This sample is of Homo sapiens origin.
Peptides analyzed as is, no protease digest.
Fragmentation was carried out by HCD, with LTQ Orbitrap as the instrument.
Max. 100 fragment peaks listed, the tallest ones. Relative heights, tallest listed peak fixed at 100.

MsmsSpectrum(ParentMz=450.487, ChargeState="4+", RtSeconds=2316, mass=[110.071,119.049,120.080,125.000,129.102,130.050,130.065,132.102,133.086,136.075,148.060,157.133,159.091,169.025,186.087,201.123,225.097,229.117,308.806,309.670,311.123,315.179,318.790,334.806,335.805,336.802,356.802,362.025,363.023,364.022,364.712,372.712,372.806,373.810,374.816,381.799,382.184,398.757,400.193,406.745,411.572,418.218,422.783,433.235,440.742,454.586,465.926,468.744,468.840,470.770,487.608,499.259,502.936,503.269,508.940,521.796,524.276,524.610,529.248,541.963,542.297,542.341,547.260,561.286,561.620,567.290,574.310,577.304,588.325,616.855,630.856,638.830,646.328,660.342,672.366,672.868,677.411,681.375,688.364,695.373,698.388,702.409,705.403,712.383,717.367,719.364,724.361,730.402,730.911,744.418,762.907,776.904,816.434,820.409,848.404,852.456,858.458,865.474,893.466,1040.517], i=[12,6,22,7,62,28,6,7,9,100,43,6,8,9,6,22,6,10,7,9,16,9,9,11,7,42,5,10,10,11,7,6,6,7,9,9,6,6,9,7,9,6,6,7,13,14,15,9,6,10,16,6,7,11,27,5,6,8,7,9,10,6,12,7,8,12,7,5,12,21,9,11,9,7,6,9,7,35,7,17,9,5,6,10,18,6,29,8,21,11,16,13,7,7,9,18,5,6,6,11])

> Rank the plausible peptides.
VENRFIGMKSRGIYE, probability 99%

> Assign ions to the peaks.
120.080 -> immonium F | 130.050 -> y1-H2O | 136.075 -> immonium Y | 148.060 -> y1 | 201.123 -> a2 | 229.117 -> b2 | 311.123 -> y2 | 382.184 -> int ENR-H2O | 400.193 -> int ENR | 418.218 -> y7-NH3++ | 499.259 -> b4 | 524.276 -> y13+++ | 524.610 -> y13+++ iso1 | 547.260 -> int ENRF | 567.290 -> y14+++ | 577.304 -> y10++ | 646.328 -> b5 | 688.364 -> b12++ | 724.361 -> y6 | 776.904 -> y13-H2O++ | 816.434 -> b7 | 852.456 -> y7 | 1040.517 -> y9

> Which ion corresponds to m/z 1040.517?
The peak at m/z 1040.517 is assigned to y9, which represents the last 9 residues (GMKSRGIYE), charge 1+.